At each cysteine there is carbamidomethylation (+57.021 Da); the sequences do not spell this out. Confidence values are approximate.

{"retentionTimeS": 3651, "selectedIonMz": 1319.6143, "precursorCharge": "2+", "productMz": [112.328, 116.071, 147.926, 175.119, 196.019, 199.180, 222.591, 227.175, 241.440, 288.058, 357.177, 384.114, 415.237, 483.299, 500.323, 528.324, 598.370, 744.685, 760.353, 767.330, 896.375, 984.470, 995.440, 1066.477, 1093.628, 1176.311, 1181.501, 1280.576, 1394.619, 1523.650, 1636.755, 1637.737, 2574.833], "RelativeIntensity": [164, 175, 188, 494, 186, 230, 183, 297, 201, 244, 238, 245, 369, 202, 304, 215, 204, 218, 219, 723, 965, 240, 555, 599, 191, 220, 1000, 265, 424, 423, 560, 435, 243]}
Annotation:
  175.119 y1 +R
  767.330 y6
  896.375 y7 +E
  995.440 y8 +V
  1066.477 y9 +A
  1181.501 y10 +D
  1280.576 y11 +V
  1394.619 y12 +N
  1523.650 y13 +E
  1636.755 y14 +L
  227.175 b2 +LL
  415.237 b4 +MG
  528.324 b5 +L
  984.470 b9-H2O
  199.180 a2
  500.323 a5
  357.177 internal LEN
Potential peptides:
  LLMGLTDEELENVDAVEGNEYER, 0.99
PTMs: none
Molecular formula: C111H176N28O44S
Mass error: +0.9 ppm
Explained intensity: 69%
Cleavages seen: 13 of 22
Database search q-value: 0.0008
Measured neutral mass: 2637.214 Da
Order taken from the database: M3-G4, T6-E9, G18-E22

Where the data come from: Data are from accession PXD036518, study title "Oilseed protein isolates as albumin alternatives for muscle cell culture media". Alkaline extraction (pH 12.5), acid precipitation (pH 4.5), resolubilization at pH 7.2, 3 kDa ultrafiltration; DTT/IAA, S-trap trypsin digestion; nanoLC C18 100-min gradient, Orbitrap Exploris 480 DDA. Proteolysis: trypsin. The measurements used Orbitrap Exploris 480 as the mass spectrometer and HCD for fragmentation.